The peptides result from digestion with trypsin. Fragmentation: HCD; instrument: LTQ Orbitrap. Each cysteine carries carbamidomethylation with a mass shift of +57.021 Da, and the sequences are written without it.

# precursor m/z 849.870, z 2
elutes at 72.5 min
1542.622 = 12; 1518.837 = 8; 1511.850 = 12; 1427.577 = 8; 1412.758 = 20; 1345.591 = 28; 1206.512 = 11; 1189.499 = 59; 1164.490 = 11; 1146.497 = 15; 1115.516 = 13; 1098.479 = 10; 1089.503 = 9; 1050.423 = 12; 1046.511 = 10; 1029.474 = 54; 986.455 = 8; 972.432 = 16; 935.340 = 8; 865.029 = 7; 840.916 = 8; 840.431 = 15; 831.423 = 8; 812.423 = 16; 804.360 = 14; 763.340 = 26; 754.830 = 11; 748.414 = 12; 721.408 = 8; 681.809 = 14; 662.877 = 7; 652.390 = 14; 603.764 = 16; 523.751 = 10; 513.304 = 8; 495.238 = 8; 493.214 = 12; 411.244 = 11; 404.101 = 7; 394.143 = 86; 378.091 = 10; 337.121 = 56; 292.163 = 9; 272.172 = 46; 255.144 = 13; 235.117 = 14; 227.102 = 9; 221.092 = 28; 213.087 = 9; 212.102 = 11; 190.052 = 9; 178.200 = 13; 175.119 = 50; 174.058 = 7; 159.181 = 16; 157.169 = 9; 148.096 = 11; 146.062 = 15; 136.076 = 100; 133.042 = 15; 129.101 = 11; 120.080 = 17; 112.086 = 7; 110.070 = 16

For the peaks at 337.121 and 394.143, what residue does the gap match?
Difference 57.022, in line with glycine (G) (residue mass 57.021).

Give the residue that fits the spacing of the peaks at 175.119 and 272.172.
The peaks are 97.053 apart, matching proline (P) with residue mass 97.053.

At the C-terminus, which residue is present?
Arginine, i.e. R.

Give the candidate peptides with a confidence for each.
[Acetyl]-MYGVCGCCGALRPR
ID confidence: 0.99

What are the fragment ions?
175.12 = y1, 272.17 = y2, 495.24 = y8²⁺, 1046.51 = y9, 523.75 = y9²⁺, 1206.51 = y10, 603.76 = y10²⁺, 681.81 = y12²⁺, 763.34 = y13²⁺, 174.06 = b1, 337.12 = b2, 394.14 = b3, 493.21 = b4, 1427.58 = b12, 255.14 = y2-NH3, 411.24 = y3-NH3, 652.39 = y6-NH3, 812.42 = y7-NH3, 972.43 = y8-NH3, 1029.47 = y9-NH3, 1189.50 = y10-NH3, 1345.59 = y12-NH3, 754.83 = y13-NH3²⁺, 146.06 = a1, 221.09 = internal YG, 378.09 = internal CGC, 112.09 = R-NH3 immonium, 133.04 = C(cam) immonium, 136.08 = Y immonium

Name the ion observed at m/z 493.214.
It is b4 at m/z 493.214: the first 4 residues (MYGV), charge 1+.

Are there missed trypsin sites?
No missed sites.

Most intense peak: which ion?
At m/z 136.076 the ion is Y immonium, which denotes the immonium ion of tyrosine.